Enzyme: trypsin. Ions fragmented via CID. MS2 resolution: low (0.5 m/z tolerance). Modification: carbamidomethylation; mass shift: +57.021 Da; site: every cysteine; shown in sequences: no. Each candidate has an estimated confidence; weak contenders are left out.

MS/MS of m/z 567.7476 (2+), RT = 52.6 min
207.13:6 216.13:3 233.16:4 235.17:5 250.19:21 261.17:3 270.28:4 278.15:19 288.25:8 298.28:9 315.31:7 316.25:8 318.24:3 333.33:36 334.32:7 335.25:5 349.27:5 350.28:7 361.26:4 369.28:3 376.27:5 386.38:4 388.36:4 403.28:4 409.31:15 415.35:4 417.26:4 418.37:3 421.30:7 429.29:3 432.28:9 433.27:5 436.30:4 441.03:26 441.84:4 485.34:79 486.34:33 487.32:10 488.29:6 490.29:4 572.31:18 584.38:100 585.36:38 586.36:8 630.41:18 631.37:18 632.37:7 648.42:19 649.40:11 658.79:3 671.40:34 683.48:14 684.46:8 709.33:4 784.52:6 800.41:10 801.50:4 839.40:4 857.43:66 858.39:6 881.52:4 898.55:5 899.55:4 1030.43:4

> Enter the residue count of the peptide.
9 residues in total.

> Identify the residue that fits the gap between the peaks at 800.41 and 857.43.
The interval measures 57.02 and matches glycine (G), residue mass 57.02.

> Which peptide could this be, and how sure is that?
NYGEVYSM(+15.99)R
Posterior probability: 0.99
Lower-ranked matches: n/a

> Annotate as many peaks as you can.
[(409.31, "y3"), (572.31, "y4"), (671.40, "y5"), (800.41, "y6"), (857.43, "y7"), (429.29, "y7^2"), (278.15, "b2"), (839.40, "y7-H2O"), (261.17, "b2-NH3"), (318.24, "b3-NH3"), (709.33, "b6-NH3"), (250.19, "a2"), (801.50, "y6 isotope"), (858.39, "y7 isotope")]

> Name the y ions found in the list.
y3, y4, y5, y6 and y7.

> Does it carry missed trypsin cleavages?
Missed sites: 0.